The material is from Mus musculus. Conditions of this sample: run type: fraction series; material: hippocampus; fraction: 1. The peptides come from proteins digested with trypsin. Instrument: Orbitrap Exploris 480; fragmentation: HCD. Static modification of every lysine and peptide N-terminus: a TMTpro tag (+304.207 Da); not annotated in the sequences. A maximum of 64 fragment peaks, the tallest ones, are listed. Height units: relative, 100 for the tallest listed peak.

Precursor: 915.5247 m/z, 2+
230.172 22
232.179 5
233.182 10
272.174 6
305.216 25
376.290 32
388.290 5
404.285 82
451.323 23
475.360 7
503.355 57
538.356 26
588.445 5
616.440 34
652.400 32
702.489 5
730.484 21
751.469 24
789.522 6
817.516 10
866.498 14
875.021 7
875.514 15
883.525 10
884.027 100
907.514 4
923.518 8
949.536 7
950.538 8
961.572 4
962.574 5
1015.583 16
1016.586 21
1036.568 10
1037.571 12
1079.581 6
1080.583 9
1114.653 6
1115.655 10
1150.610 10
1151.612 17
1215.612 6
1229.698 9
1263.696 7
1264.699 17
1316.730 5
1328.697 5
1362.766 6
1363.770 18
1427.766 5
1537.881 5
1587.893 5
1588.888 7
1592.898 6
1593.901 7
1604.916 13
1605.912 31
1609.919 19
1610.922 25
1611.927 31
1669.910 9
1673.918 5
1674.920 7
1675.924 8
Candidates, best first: {"VVLNSM(ox)DVNSK": "99%"}
Mods: oxidation on M6
Molecular formula: C66[13C]14H138N16[15N]4O25S
Explained intensity: 50%
Backbone bonds with an ion: 10 of 10
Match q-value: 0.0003
Species: Mus musculus
Observed mass: 1829.035 Da
Assigned peaks: 404.285 b1; 503.355 b2; 616.440 b3; 652.400 y3; 376.290 a1; 538.356 y2; 305.216 intact tag; 751.469 y4; 451.323 y1; 730.484 b4; 1015.583 b7-CH4SO; 866.498 y5; 1037.571 y7-CH4SO M+1; 1036.568 y7-CH4SO; 1150.610 y8-CH4SO; 883.525 prec-CH4SO 2+; 817.516 b5; 950.538 y6-CH4SO M+1; 475.360 a2; 1263.696 y9-CH4SO; 949.536 y6-CH4SO; 1362.766 y10-CH4SO; 789.522 a5; 1114.653 b8-CH4SO; 1079.581 b7; 588.445 a3; 702.489 a4